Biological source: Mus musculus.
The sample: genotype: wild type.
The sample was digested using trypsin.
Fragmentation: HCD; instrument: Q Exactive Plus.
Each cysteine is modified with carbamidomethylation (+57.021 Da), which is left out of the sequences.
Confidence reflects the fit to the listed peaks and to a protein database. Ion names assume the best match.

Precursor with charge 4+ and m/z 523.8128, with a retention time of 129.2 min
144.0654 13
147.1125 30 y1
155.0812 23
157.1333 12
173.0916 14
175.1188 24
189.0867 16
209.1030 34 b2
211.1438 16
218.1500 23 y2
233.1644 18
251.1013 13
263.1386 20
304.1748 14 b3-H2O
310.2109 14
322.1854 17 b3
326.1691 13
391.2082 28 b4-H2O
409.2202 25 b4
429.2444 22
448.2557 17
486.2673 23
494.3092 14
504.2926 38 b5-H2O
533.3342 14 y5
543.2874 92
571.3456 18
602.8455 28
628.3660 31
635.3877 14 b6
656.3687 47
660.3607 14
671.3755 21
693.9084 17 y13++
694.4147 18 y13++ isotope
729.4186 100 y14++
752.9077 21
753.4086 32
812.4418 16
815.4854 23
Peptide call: HALSLIATARPPAFITTIAK
Posterior probability: 0.90
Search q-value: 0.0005
Precursor neutral mass: 2091.222 Da